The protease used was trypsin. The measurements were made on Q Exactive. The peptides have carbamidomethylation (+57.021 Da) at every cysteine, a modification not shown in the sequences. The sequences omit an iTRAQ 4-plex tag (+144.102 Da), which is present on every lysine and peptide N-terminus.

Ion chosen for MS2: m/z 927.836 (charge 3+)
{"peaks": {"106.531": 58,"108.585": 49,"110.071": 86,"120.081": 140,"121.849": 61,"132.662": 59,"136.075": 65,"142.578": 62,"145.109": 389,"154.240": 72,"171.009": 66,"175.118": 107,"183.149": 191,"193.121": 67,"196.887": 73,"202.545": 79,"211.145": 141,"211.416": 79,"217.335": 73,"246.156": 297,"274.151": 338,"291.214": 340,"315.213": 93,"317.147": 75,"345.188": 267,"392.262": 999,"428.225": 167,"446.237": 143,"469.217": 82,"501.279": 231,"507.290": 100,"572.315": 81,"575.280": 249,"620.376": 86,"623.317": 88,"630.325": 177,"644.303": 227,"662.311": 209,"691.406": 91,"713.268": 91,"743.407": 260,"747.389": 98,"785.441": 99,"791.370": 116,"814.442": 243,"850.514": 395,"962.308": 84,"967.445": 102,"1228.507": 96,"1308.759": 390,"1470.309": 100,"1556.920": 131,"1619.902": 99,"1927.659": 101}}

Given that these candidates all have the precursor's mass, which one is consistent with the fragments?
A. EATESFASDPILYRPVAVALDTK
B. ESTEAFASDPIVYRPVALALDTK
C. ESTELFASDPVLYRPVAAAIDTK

Choice A (EATESFASDPILYRPVAVALDTK).

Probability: 0.99
Matched peaks: 291.21 = y(1), 392.26 = y(2), 507.29 = y(3), 620.38 = y(4), 691.41 = y(5), 850.51 = y(14)++, 274.15 = b(1), 345.19 = b(2), 446.24 = b(3), 575.28 = b(4), 662.31 = b(5), 967.45 = b(8), 428.23 = b(3)-H2O, 644.30 = b(5)-H2O, 791.37 = b(6)-H2O, 246.16 = a(1), 183.15 = internal PI-CO, 211.15 = internal PI, 120.08 = F immonium, 136.08 = Y immonium, 145.11 = whole tag